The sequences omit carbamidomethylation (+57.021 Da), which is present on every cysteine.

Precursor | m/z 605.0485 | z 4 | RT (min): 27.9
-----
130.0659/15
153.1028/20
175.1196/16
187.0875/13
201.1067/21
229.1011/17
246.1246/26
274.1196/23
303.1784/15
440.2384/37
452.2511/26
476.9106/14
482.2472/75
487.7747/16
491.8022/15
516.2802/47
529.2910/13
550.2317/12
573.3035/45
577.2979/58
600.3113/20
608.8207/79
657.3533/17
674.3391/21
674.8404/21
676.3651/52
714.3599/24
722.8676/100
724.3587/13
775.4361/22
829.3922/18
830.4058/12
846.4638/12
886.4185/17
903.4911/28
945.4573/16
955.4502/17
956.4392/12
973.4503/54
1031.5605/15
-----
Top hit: VRSWQGDGSPMANGAGAVVHHQR
Confidence: high
Mods: none
Protein's organism: Homo sapiens
Precursor neutral mass: 2416.165 Da
Labelled peaks:
mz,ion
175.1196,y1
201.1067,int(PM-28)
229.1011,int(PM)
246.1246,int(SW-28)
274.1196,int(SW)
303.1784,y2
440.2384,y3
452.2511,y8^2+
482.2472,y14^3+
487.7747,y9^2+
516.2802,y10^2+
529.2910,b4
573.3035,y11^2+
577.2979,y4
600.3113,y12-17^2+
608.8207,y12^2+
657.3533,b5
674.3391,y13^2+
674.8404,y13^2+ isotope
676.3651,y5
722.8676,y14^2+
775.4361,y6
829.3922,b7
846.4638,y7
886.4185,b8
903.4911,y8
945.4573,a9
955.4502,b9-18
973.4503,b9
1031.5605,y10

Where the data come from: Derived from Homo sapiens. The method of fragmentation was HCD.